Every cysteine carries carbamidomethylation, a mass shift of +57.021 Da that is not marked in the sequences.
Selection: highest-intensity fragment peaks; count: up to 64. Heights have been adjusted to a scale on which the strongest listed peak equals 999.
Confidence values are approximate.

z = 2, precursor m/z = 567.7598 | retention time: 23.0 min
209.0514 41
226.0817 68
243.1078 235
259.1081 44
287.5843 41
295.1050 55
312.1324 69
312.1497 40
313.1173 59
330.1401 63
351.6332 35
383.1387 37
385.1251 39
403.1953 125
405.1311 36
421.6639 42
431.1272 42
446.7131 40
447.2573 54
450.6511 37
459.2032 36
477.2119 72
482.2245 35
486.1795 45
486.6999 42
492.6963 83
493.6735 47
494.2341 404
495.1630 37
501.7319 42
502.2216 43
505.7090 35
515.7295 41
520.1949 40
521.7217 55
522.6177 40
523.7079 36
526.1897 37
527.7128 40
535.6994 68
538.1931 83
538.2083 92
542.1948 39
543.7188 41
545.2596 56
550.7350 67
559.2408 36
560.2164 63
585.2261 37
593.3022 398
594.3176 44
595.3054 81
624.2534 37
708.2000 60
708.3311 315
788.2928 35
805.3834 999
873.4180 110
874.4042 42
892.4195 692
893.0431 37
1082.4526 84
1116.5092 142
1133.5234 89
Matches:
- NQSPDVGFDR (0.99)
PTMs: none; Formula: C47H71N15O18; Calculated monoisotopic mass: 1133.5102 Da; Mass error: -4.5 ppm; Intensity explained: 61%; Bond coverage: 5 of 9; Species: Caulobacter vibrioides; Observed mass: 1133.505 Da
Annotation: 226.08 (b2-NH3), 243.11 (b2), 312.13 (b3-H2O), 313.12 (b3-NH3), 330.14 (b3), 403.20 (y7++), 446.71 (y8++), 477.21 (y4-NH3), 494.23 (y4), 501.73 (y9-H2O++), 502.22 (y9-NH3++), 559.24 (prec-NH3++), 593.30 (y5), 624.25 (b6-NH3), 708.33 (y6), 805.38 (y7), 874.40 (y8-H2O), 892.42 (y8)

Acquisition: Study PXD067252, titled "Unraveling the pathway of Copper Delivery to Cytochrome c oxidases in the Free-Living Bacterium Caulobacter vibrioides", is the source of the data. Species sampled: Caulobacter vibrioides NA1000. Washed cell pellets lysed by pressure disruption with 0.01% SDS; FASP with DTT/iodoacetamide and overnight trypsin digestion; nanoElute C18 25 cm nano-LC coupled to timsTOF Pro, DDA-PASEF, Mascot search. The digest was prepared with trypsin. Measurements were performed with timsTOF Pro as the instrument.